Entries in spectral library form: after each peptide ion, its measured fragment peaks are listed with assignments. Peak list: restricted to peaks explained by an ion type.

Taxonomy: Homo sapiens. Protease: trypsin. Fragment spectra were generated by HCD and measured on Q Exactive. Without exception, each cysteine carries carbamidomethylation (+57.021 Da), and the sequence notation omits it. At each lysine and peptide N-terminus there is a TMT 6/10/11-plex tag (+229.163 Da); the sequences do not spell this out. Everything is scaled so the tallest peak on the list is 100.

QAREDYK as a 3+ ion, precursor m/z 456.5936
[136.076, 25%] immonium Y
[230.170, 100%] intact tag
[293.187, 12%] b3^2+
[330.233, 11%] a1
[358.228, 37%] b1
[376.275, 63%] y1
[412.243, 5%] b2-NH3
[415.221, 62%] b5^2+
[429.266, 21%] b2
[539.338, 58%] y2
[568.341, 17%] b3-NH3
[654.368, 15%] y3
[697.382, 5%] b4-NH3
[765.399, 8%] y4-H2O
[783.406, 9%] y4
[812.412, 18%] b5-NH3
[829.434, 4%] b5
How sure: almost certain, 99%

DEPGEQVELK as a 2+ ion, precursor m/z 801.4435
[230.170, 100%] intact tag
[345.197, 70%] b1
[376.276, 59%] y1
[412.181, 8%] int(PGEQ)
[446.244, 60%] a2
[474.239, 100%] b2
[489.360, 50%] y2
[618.401, 45%] y3
[628.312, 6%] b4
[717.469, 8%] y4
[757.357, 32%] b5
[792.444, 11%] precursor-H2O^2+
[828.502, 8%] y5-NH3
[845.530, 8%] y5
[885.416, 32%] b6
[984.481, 19%] b7
[1113.525, 36%] b8
[1128.647, 65%] y8
[1226.609, 11%] b9
How sure: almost certain, 99%

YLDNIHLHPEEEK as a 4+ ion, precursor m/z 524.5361
[136.076, 17%] immonium Y
[230.170, 99%] intact tag
[356.145, 6%] int(PEE)
[365.239, 11%] a1
[376.276, 100%] y1
[393.233, 22%] b1
[421.726, 6%] y5-H2O^2+
[430.731, 12%] y5^2+
[487.309, 8%] y2-H2O
[493.269, 21%] b6^2+
[505.318, 34%] y2
[549.809, 6%] b7^2+
[616.353, 10%] y3-H2O
[618.342, 3%] b8^2+
[621.344, 56%] b3
[634.361, 38%] y3
[707.390, 8%] a4
[735.386, 55%] b4
[745.394, 17%] y4-H2O
[763.404, 25%] y4
[820.477, 18%] a5
[848.472, 51%] b5
[860.456, 28%] y5
[985.529, 12%] b6
[1098.620, 6%] b7
How sure: almost certain, 99%

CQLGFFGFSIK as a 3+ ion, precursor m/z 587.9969
[120.081, 100%] immonium F
[173.129, 5%] int(SI-CO)
[177.102, 11%] int(GF-CO)
[183.113, 1%] int(SI-H2O)
[201.124, 2%] int(SI)
[205.098, 6%] int(GF)
[207.113, 1%] int(FS-CO)
[230.170, 35%] intact tag
[235.108, 2%] int(FS)
[274.118, 1%] int(GFS-H2O)
[292.130, 1%] int(GFS)
[352.165, 1%] int(GFF)
[359.249, 1%] y1-NH3
[362.206, 4%] a1
[376.276, 64%] y1
[390.201, 10%] b1
[489.360, 29%] y2
[490.266, 6%] a2
[518.260, 29%] b2
[576.392, 38%] y3
[603.350, 4%] a3
[631.344, 19%] b3
[688.366, 60%] b4
[723.460, 5%] y4
[762.470, 1%] y5-H2O
[780.483, 18%] y5
[807.438, 24%] a5
[835.434, 37%] b5
[954.509, 5%] a6
[982.501, 8%] b6
[1039.519, 10%] b7
How sure: almost certain, 99%